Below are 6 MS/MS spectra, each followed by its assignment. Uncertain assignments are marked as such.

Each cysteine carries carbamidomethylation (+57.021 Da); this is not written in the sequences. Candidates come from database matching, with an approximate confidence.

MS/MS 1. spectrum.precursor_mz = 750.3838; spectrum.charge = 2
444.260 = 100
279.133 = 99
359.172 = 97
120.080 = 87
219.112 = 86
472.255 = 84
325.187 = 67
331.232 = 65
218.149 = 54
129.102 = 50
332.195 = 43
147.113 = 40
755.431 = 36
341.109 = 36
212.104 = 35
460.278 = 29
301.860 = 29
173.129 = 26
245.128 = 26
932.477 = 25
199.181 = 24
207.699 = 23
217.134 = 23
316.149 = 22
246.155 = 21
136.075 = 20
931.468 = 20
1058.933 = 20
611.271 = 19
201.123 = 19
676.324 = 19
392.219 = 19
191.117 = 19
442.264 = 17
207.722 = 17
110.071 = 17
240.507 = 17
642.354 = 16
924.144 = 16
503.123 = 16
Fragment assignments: none
ID: no confident match
Observed mass: 1498.753 Da

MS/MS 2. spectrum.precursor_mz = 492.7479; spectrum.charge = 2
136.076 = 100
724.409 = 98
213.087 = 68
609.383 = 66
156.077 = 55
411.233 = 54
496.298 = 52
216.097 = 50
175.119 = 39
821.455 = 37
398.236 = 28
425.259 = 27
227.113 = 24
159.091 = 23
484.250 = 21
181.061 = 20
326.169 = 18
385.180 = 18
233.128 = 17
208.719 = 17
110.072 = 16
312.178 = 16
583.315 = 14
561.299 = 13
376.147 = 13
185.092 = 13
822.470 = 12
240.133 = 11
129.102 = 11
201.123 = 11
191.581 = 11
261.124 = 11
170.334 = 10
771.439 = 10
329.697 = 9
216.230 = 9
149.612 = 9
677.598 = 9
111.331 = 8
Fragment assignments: none
ID: no confident match
Observed mass: 983.481 Da

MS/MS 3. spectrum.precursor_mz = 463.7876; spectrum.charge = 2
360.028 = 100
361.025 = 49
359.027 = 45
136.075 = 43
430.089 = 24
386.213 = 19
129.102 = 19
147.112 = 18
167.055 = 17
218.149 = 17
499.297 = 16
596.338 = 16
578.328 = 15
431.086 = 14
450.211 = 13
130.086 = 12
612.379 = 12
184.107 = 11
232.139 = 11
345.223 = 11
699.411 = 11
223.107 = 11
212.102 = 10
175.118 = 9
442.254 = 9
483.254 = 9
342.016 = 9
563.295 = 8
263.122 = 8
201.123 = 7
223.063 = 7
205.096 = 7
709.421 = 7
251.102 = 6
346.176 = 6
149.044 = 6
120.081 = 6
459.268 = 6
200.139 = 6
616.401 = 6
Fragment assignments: y1-H2O = 129.102, y1-NH3 = 130.086, y1 = 147.112, y2-H2O = 200.139, y2-NH3 = 201.123, y2 = 218.149, b6 = 483.254, b7-H2O = 578.328, b7 = 596.338, b8 = 709.421
ID: GASAVPLIAK
Conf.: 70%
Other candidates: something unlisted (confidence 30%)
Observed mass: 925.561 Da

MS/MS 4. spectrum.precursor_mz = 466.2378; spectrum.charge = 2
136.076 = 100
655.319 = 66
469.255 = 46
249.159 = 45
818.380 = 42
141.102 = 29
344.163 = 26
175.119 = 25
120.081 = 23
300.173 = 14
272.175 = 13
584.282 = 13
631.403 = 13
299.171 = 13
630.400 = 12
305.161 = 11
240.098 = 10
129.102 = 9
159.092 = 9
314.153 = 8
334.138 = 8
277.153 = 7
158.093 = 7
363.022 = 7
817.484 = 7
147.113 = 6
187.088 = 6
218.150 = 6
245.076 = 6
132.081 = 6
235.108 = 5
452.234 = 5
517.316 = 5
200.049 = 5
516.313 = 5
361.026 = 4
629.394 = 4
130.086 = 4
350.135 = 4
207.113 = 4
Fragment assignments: immonium F = 120.081, immonium Y = 136.076, y1-NH3 = 158.093, y1 = 175.119, internal-YA-CO = 207.113, internal-YA = 235.108, a2 = 249.159, b2 = 277.153, y2-NH3 = 305.161, internal-ADF = 334.138, internal-YAD = 350.135, y3 = 469.255, y4 = 584.282, y5 = 655.319, y6 = 818.380
ID: IYADFFR
Conf.: 75%
Other candidates: LYDAFFR (confidence 15%)
Observed mass: 930.461 Da

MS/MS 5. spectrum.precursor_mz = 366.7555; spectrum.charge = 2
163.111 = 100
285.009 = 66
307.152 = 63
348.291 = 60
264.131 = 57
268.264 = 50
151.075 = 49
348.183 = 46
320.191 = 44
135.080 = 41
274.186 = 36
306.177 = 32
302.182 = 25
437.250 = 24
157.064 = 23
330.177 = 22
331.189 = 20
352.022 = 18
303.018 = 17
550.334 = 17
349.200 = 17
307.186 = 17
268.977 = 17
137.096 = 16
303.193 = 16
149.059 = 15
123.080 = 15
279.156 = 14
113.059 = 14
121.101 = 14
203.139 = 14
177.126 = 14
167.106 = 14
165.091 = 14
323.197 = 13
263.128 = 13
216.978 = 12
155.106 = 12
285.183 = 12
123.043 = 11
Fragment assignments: none
ID: no peptide assigned
Observed mass: 731.496 Da

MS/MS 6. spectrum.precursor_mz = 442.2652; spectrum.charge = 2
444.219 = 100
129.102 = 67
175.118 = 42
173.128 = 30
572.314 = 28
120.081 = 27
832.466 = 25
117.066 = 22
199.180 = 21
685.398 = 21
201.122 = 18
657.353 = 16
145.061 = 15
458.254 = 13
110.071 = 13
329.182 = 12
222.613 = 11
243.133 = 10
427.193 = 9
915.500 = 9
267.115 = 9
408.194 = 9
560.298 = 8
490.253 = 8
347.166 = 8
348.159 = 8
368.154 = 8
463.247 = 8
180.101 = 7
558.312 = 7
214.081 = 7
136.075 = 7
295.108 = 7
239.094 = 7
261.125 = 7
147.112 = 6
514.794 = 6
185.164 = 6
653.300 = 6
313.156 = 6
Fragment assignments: y1-H2O = 129.102, y1 = 147.112, a2 = 199.180, y6++ = 329.182, y5 = 560.298, y6 = 657.353
ID: ILPDLQGK
Conf.: 65%
Other candidates: something unlisted (confidence 35%)
Observed mass: 882.516 Da

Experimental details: Protease for the digest: trypsin. Acquisition details: instrument Q Exactive, fragmentation HCD.